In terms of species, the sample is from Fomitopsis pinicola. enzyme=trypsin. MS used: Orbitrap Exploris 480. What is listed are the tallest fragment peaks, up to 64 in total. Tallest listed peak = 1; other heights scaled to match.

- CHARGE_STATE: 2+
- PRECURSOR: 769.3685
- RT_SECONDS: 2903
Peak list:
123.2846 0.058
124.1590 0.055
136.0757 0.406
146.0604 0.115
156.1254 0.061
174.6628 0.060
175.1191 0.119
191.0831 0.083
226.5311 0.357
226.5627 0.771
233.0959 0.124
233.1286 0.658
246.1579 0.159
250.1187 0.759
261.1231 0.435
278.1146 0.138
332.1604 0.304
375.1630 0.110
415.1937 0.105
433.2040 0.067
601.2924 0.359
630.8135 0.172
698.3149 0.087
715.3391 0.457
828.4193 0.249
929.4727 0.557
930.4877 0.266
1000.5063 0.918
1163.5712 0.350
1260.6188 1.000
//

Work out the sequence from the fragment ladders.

From precursor m/z 769.3685 and charge 2+, the neutral mass comes to 1536.722 Da.

y ladder, read from the C-terminal end, beginning with water plus a proton (19.018):
y1 175.1191: +156.1013 = R
y2 246.1579: +71.0388 = A
y? 601.2924: +355.1345 = a gap (residues unknown)
y? 715.3391: +114.0467 = N
y? 828.4193: +113.0802 = L/I
y? 929.4727: +101.0534 = T
y? 1000.5063: +71.0336 = A
y? 1163.5712: +163.0649 = Y
y? 1260.6188: +97.0476 = P
Gap from the last y ion to MH+: 277.11 = possibly N + Y (order not shown)

b series read N-terminus first; origin at a proton (1.007):
b2 278.1146: +277.1073 = possibly N + Y (order not shown)
b3 375.1630: +97.0484 = P

Sequence with mass gaps: [277.1073 Da]PYATLN[355.1345 Da]AR. L is written for L/I.

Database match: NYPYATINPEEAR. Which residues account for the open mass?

Gap 277.1073 -> NY (277.106)
Gap 355.1345 -> PEE (355.138)
The whole peptide comes to 1536.721 Da, against 1536.722 measured.

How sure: secure
Annotation: imm. Y (136.0757), y(1) (175.1191), int YP-CO (233.1286), y(2) (246.1579), a(2) (250.1187), int YP (261.1231), b(2) (278.1146), int PYA (332.1604), b(3) (375.1630), y(5) (601.2924), y(11)²⁺ (630.8135), y(6)-NH3 (698.3149), y(6) (715.3391), y(7) (828.4193), y(8) (929.4727), y(9) (1000.5063), y(10) (1163.5712), y(11) (1260.6188)